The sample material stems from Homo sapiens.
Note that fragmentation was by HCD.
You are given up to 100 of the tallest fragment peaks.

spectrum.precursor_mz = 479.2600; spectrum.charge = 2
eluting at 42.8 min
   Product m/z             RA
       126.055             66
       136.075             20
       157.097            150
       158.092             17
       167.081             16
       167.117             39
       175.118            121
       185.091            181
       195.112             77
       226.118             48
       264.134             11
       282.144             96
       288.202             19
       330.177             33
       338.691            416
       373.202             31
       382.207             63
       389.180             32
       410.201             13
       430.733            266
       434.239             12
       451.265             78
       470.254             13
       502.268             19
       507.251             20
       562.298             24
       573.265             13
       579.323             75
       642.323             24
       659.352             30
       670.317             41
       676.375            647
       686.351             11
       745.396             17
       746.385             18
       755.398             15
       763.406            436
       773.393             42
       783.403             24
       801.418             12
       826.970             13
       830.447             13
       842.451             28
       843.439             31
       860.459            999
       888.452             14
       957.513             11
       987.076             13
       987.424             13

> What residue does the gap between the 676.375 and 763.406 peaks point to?
Peak-to-peak difference 87.031; matches serine (S), residue mass 87.032.

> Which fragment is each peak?
175.118: y1 +R
288.202: y2 +I
451.265: y3 +Y
579.323: y4 +Q
676.375: y5 +P
338.691: y5++
763.406: y6 +S
382.207: y6++
860.459: y7 +P
430.733: y7++
195.112: b2 +PP
282.144: b3 +S
507.251: b5 +PQ
670.317: b6 +Y
783.403: b7 +I
158.092: y1-NH3
434.239: y3-NH3
562.298: y4-NH3
659.352: y5-NH3
330.177: y5-NH3++
745.396: y6-H2O
746.385: y6-NH3
373.202: y6-H2O++
842.451: y7-H2O
843.439: y7-NH3
264.134: b3-H2O
167.117: a2
642.323: a6
470.254: precursor-H2O++
957.513: precursor
157.097: internal PS-CO
167.081: internal PS-H2O
185.091: internal PS
226.118: internal PQ
389.180: internal PQY
410.201: internal PSPQ
502.268: internal PQYI
573.265: internal PSPQY
686.351: internal PSPQYI
136.075: Y immonium

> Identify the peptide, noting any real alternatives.
PPSPQYIR
P(correct): 99%

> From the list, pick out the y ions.
y1, y2, y3, y4, y5, y6 and y7.

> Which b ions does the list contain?
b2, b3, b5, b6 and b7.

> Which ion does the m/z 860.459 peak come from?
The m/z 860.459 peak is y7, meaning the last 7 residues (PSPQYIR), charge 1+.

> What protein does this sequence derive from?
Acetyl-coenzyme A thioesterase (ACOT12, Q8WYK0), residues 480 to 487.